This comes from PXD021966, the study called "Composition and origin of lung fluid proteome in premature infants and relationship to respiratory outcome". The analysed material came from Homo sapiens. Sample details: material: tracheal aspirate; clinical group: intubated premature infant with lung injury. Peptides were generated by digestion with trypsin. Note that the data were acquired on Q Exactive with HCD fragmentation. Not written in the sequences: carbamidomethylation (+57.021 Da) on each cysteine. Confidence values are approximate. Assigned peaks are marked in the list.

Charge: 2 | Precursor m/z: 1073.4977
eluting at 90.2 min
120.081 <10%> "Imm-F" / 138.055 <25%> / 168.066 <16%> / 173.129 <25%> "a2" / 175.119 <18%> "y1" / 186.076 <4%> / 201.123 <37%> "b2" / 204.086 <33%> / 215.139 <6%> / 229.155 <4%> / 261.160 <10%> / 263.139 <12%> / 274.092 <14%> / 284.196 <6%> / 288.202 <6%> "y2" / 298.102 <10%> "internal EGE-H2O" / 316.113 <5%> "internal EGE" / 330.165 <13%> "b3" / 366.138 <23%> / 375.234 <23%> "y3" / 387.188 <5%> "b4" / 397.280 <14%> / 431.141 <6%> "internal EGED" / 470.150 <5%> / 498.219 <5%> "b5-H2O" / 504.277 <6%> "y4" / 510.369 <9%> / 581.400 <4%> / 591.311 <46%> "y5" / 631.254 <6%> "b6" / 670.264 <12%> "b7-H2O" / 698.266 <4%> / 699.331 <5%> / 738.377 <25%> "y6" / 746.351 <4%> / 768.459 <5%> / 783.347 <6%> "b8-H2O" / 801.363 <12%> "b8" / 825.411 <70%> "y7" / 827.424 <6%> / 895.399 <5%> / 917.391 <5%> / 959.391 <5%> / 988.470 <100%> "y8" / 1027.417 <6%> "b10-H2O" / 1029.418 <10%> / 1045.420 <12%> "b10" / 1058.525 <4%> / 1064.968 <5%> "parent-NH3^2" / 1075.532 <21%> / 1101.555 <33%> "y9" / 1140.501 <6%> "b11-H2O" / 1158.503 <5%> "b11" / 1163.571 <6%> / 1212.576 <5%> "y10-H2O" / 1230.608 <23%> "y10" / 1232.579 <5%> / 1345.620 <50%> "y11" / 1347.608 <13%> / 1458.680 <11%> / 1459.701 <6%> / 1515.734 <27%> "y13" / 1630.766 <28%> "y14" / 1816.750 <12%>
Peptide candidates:
1. SLEGEDGLDEIYSFSESLR: confident
Modified residues: none
Mass error: +2.7 ppm
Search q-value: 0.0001
Source protein: X-ray repair cross-complementing protein 5 (XRCC5, P13010)
Position in protein: 214-232
Taxon: Homo sapiens
Observed mass: 2144.981 Da
Order not shown by the fragments: S1-L2, G7-L8